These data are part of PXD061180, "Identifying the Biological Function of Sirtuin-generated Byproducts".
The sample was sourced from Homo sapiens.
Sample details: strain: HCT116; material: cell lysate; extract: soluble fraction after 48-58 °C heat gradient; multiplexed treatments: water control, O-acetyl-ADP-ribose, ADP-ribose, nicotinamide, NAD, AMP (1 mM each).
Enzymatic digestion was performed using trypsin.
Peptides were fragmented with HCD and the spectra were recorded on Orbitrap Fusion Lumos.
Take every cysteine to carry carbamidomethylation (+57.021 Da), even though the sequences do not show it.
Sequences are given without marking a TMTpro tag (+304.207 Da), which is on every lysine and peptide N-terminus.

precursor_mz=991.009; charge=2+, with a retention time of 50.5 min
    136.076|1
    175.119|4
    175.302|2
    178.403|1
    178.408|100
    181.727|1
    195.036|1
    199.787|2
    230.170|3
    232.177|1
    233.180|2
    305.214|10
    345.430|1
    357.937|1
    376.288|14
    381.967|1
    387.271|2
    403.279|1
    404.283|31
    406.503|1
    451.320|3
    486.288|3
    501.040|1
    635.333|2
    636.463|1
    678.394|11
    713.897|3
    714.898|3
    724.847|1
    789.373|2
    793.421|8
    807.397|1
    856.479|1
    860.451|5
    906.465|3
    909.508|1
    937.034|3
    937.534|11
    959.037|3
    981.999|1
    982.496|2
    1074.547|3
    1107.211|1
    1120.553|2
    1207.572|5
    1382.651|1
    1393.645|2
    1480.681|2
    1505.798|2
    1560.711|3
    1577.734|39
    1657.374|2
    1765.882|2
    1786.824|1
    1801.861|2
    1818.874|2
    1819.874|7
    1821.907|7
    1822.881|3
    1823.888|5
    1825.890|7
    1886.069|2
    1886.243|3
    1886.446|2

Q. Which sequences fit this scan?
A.
- VPSWGNQDDYQLVR | 0.99

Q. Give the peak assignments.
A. 1577.734: y13, 404.283: b1, 376.288: a1, 678.394: y5, 305.214: whole tag, 793.421: y6, 1207.572: y10, 175.119: y1, 1560.711: y13-NH3, 1393.645: y11, 982.496: parent-NH3 2+, 387.271: y3, 789.373: y13 2+, 1480.681: y12, 981.999: parent-H2O 2+, 136.076: imm. Y

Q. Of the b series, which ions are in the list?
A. b1.

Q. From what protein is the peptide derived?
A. Casein kinase II subunit alpha' (CSNK2A2, P19784), residues 31 to 44.

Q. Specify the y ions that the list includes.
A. y1, y3, y5, y6, y10, y11, y12 and y13.